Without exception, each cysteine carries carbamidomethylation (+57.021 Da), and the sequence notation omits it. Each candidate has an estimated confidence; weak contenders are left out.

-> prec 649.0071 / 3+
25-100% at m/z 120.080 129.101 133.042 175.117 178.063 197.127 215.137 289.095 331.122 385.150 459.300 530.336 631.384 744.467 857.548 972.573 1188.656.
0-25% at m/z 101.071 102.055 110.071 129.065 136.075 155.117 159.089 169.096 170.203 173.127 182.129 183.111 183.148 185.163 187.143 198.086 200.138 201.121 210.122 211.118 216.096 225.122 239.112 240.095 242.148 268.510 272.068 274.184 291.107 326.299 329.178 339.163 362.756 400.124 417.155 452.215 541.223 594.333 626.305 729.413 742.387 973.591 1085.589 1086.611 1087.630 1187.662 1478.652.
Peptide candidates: {"ELCQQVTNDLLTAGKVR": "99%"}
Monoisotopic mass: 1944.0099 Da
Share of listed intensity explained: 65%
Bonds covered: 10 of 16
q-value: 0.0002
Species: Streptomyces coelicolor
Order not shown by the fragments: E1-V6, G14-K15
Identified fragments: {"immonium Q": 101.071, "a1": 102.055, "internal-AG": 129.065, "immonium C(cam)": 133.042, "internal-VT-28": 173.127, "y1": 175.117, "internal-VT-18": 183.111, "internal-TN-18": 198.086, "internal-VT": 201.121, "a2": 215.137, "internal-TN": 216.096, "b2-18": 225.122, "y2": 274.184, "internal-CQ": 289.095, "internal-QVT": 329.178, "internal-TND": 331.122, "b3-18": 385.150, "y4": 459.300, "y5": 530.336, "y11(2+)": 594.333, "y6": 631.384, "y7": 744.467, "y8": 857.548, "y9": 972.573, "y10": 1086.611, "y11": 1187.662, "y11 isotope": 1188.656}

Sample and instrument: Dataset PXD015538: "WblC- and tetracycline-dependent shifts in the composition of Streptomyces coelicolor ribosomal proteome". The biological source of the sample is Streptomyces coelicolor A3(2). Recorded for this sample: strain: A3(2); material: 70S ribosome fraction; genotype: wild type; treatment: untreated. Peptides were produced with trypsin as the protease. Note that the data were acquired on Q Exactive with HCD fragmentation.